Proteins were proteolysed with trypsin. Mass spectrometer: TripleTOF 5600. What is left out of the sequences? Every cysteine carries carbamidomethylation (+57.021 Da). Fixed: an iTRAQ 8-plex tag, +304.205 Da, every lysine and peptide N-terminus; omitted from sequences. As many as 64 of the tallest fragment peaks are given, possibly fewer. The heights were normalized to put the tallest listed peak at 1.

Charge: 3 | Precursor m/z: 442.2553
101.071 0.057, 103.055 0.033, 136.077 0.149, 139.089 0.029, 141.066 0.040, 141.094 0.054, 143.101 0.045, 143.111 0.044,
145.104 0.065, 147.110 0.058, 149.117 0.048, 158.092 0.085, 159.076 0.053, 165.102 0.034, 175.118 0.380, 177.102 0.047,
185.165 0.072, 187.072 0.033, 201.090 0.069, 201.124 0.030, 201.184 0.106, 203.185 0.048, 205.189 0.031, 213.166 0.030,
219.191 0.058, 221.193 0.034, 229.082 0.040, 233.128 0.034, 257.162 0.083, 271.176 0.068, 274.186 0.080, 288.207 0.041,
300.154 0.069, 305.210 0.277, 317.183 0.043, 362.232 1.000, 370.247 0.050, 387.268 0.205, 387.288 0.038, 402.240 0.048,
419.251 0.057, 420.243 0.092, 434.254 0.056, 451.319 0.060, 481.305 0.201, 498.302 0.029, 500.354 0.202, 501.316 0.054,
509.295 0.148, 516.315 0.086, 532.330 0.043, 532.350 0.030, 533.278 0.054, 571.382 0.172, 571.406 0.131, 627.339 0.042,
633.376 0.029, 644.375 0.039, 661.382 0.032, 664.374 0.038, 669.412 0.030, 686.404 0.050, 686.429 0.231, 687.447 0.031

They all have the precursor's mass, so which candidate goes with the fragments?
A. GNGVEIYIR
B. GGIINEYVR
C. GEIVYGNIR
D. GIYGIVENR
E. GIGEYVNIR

Choice E, GIGEYVNIR.

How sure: 0.90
Fragment matches: 136.077 Y immonium | 158.092 y1-NH3 | 175.118 y1 | 271.176 y2-NH3 | 288.207 y2 | 300.154 int. IGE | 305.210 tag ion | 362.232 b1 | 402.240 y3 | 501.316 y4 | 532.330 b3 | 661.382 b4 | 664.374 y5